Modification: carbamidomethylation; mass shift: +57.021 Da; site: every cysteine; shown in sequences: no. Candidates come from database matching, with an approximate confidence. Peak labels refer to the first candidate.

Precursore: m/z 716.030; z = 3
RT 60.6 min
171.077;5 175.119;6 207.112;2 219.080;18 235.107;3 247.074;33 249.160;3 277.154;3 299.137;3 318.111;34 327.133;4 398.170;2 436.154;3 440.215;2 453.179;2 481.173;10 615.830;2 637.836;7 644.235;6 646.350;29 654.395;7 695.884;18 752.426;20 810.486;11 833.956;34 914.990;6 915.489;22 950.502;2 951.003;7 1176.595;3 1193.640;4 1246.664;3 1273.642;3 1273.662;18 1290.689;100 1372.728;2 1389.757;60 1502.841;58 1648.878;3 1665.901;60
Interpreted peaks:
y1 175.119
internal-AY-CO 207.112
a2 219.080
internal-AY 235.107
b2 247.074
internal-YI-CO 249.160
internal-YI 277.154
internal-YY-CO 299.137
b3 318.111
internal-YY 327.133
internal-AYY 398.170
internal-YYI 440.215
a4 453.179
b4 481.173
b5 644.235
y6 654.395
y7 810.486
y16^2 914.990
y17^2 950.502
y11 1193.640
y12-NH3 1273.662
y12 1290.689
y13-NH3 1372.728
y13 1389.757
y14 1502.841
y15-NH3 1648.878
y15 1665.901
Top candidate: DMAYYIVPPNGDRPLTPAR - 99%
Modifications: none
Calculated monoisotopic mass: 2145.0677 Da
Explained intensity: 75%
Backbone bonds with an ion: 10 of 18
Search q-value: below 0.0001
Precursor neutral mass: 2145.068 Da
Stretches of unproven order: D1-M2, P9-D12, P14-A18

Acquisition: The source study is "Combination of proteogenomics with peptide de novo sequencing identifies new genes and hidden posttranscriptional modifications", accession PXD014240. The sample under study is from Sordaria macrospora. The sample: strain: R19027 (wild type); genotype: wild type; genome: PRJNA391581; material: mycelium; time: 7 days; medium: BMM liquid medium; method: trypsin digestion, pH 8. Digestion of the proteins employed trypsin.